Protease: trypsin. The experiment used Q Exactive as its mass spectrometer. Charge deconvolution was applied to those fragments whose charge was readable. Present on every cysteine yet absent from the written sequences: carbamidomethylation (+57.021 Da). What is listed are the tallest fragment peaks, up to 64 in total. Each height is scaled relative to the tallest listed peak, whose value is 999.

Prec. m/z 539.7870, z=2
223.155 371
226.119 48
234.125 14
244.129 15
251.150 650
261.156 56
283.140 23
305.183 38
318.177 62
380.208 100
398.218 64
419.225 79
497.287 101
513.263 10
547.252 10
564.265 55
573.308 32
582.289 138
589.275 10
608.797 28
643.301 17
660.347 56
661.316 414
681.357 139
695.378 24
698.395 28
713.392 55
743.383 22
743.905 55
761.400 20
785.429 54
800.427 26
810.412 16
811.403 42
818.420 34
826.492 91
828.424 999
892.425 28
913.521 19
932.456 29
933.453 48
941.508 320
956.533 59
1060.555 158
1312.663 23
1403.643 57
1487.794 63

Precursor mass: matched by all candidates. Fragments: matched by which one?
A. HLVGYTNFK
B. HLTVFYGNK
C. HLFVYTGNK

Candidate C: HLFVYTGNK.

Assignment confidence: very high
Peak identities: 828.424 is y7, 251.150 is b2, 223.155 is a2, 941.508 is y8, 681.357 is y6, 582.289 is y5, 497.287 is b4, 380.208 is b3-H2O, 419.225 is y4, 398.218 is b3, 318.177 is y3, 261.156 is y2, 660.347 is b5, 811.403 is y7-NH3, 818.420 is b7, 932.456 is b8, 743.383 is b6-H2O, 761.400 is b6, 810.412 is y7-H2O, 244.129 is y2-NH3